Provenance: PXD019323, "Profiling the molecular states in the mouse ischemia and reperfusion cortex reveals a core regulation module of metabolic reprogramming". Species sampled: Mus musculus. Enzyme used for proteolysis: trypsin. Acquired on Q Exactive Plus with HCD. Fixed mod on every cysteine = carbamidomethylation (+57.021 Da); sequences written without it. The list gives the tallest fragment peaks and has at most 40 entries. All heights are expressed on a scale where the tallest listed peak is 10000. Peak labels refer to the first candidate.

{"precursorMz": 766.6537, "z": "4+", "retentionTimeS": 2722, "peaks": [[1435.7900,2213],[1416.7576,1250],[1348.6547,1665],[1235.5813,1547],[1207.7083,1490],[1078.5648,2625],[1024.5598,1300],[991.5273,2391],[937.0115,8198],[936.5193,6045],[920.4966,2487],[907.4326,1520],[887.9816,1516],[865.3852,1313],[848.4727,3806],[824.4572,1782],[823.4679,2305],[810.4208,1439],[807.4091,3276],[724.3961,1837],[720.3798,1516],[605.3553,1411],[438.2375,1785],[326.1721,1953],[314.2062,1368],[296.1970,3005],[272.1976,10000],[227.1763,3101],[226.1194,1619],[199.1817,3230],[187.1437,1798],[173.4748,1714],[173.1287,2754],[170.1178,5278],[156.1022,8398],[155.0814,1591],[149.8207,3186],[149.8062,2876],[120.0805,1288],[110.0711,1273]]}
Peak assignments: 605.36 y5; 720.38 y6; 807.41 y7; 920.50 y8; 991.53 y9; 1078.56 y10; 1416.76 y14; 937.01 y18++; 724.40 b7-NH3; 173.13 a1; 272.20 a2; 226.12 int(PGA); 326.17 int(DLP); 110.07 immonium H
Putative peptide: K[+72.0211]VADALANAAGHLDDLPGALSALSDLHAHK
Confidence in the match: very low
Observed mass: 3062.586 Da